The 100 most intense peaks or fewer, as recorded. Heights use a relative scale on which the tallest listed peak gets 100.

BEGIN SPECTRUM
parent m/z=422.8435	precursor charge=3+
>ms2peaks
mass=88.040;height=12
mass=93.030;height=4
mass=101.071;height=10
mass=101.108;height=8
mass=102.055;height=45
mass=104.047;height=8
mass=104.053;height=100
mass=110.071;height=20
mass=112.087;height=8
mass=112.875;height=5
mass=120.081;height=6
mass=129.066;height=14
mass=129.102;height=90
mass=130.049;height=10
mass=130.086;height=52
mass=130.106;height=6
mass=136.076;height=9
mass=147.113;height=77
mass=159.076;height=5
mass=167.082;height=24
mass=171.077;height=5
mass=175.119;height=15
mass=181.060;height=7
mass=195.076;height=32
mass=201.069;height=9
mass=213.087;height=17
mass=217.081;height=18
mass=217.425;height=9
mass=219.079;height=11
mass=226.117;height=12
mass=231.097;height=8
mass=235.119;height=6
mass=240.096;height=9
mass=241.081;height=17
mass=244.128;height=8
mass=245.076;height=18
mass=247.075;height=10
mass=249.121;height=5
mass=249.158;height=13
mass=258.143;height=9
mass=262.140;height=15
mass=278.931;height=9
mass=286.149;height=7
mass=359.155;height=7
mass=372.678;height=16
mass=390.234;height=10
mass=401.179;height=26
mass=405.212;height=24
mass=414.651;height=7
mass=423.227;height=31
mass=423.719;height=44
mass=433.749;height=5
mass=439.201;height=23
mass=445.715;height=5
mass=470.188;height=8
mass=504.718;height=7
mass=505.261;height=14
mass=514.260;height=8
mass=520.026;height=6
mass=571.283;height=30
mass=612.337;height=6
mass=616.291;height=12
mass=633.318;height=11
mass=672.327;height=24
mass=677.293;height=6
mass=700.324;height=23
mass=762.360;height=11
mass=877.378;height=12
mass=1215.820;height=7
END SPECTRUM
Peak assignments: 147.113 -> y1, 262.140 -> y2, 390.234 -> y3, 505.261 -> y4, 633.318 -> y5, 762.360 -> y6, 877.378 -> y7, 439.201 -> y7²⁺, 504.718 -> y8²⁺, 129.102 -> y1-H2O, 130.086 -> y1-NH3, 244.128 -> y2-H2O, 616.291 -> y5-NH3, 372.678 -> y6-H2O²⁺, 241.081 -> b2-H2O, 102.055 -> a1, 231.097 -> a2, 217.081 -> int. DE-CO, 219.079 -> int. MD-CO, 245.076 -> int. DE, 247.075 -> int. MD, 359.155 -> int. DKD, 88.040 -> immonium D, 101.071 -> immonium Q, 101.108 -> immonium K, 104.053 -> immonium M, 130.106 -> y1-H2O M+1
Match: EEMDEQDKDK
ID confidence: almost certain
Chemical formula: C49H79N13O24S
Theoretical neutral mass: 1265.5082 Da
Matched intensity: 54%
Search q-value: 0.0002
Measured neutral mass: 1265.509 Da

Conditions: Sampled organism(s): Rattus norvegicus. Conditions of this sample: material: bone marrow mesenchymal stem cells (lysate); pull-down: anti-IPO7 antibody; extract: immunoprecipitate. Digestion protease: trypsin. Instrument = Q Exactive. Fragment m/z values are singly charged equivalents where a charge could be assigned, and as recorded otherwise.